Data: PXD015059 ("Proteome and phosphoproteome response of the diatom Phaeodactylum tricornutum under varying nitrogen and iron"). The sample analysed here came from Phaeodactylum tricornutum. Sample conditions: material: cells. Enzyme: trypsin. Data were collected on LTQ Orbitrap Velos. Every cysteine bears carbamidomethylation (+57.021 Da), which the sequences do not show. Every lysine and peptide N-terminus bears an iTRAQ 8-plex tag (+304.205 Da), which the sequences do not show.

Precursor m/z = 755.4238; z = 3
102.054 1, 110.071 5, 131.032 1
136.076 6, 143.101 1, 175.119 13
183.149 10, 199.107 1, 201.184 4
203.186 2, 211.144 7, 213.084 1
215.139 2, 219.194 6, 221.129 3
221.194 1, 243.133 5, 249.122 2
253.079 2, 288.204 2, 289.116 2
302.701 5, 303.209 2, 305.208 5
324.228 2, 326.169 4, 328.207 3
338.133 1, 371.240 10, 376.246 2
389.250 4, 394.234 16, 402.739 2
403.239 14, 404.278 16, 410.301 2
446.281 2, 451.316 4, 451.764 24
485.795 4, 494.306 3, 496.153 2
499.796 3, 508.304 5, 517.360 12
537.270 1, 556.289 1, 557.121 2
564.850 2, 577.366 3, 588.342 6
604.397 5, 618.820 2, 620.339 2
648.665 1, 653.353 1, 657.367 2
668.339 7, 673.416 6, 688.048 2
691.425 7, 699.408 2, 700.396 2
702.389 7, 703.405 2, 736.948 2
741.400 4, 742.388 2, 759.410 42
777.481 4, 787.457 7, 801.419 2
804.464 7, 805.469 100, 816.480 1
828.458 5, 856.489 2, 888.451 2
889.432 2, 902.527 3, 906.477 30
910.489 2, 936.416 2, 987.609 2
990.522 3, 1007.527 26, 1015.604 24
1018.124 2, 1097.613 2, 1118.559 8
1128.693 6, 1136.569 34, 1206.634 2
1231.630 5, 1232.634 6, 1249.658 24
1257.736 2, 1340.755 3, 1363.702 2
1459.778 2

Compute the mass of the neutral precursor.
2263.250 Da, from (m/z − 1.00728) × 3.

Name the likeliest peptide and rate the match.
1. VLSSNPLLETFGNAQTLR, very high, 99%

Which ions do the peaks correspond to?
[(102.054, "imm(E)"), (175.119, "y1"), (183.149, "int(PL-CO)"), (211.144, "int(PL)"), (215.139, "int(TL)"), (221.129, "int(TF-CO)"), (243.133, "int(LE)"), (249.122, "int(TF)"), (288.204, "y2"), (289.116, "int(SSN)"), (324.228, "int(PLL)"), (371.240, "y3-H2O"), (389.250, "y3"), (404.278, "b1"), (517.360, "b2"), (588.342, "y5"), (604.397, "b3"), (673.416, "b4-H2O"), (691.425, "b4"), (702.389, "y6"), (741.400, "y7-H2O"), (742.388, "y7-NH3"), (759.410, "y7"), (777.481, "a5"), (787.457, "b5-H2O"), (805.469, "b5"), (902.527, "b6"), (906.477, "y8"), (987.609, "a7"), (1007.527, "y9"), (1015.604, "b7"), (1118.559, "y10-H2O"), (1128.693, "b8"), (1136.569, "y10"), (1231.630, "y11-H2O"), (1232.634, "y11-NH3"), (1249.658, "y11"), (1257.736, "b9"), (1340.755, "b10-H2O"), (1459.778, "y13")]

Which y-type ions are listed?
y1, y2, y3, y5, y6, y7, y8, y9, y10, y11 and y13.

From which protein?
Myosin 29 (C6JVY2), residues 327 to 344; the same sequence is also encoded elsewhere (other genes: 1).

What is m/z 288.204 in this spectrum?
The m/z 288.204 peak is y2, meaning the last 2 residues (LR), charge 1+.